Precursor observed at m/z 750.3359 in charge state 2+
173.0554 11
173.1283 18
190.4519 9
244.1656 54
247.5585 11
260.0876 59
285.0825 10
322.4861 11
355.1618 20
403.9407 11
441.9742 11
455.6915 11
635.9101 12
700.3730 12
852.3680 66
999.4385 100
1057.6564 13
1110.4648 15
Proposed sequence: DGSIQFSDDQYPK
Confidence: high
PTMs: none; Chemical formula: C65H94N16O25; Theoretical neutral mass: 1498.6576 Da; Precursor mass error: -0.2 ppm; Intensity explained: 72%; Backbone bonds with an ion: 5 of 12; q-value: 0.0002; Source protein: DNA polymerase V (CELE_K04C2.2, Q21210); Residues: 211-223; Precursor neutral mass: 1498.657 Da; Residues whose order the peaks leave open: D1-G2, I4-Q5, S7-Y11, P12-K13
Labelled peaks: y2+ at 244.1656 | y7+ at 852.3680 | y8+ at 999.4385 | b2+ at 173.0554 | b3+ at 260.0876 | y9-NH3+ at 1110.4648 | b4-H2O+ at 355.1618

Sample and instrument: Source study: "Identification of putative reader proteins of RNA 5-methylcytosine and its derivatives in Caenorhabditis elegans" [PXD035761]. In terms of species, the sample is from Caenorhabditis elegans. Sample conditions: material: whole worm lysate, RNA bait pulldown; time: gravid adult; medium: NGM plates with E. coli HB101. The digest was prepared with trypsin. Instrument: Q Exactive. Multiply charged fragments may be listed at their singly charged m/z, since the data were charge-deconvoluted.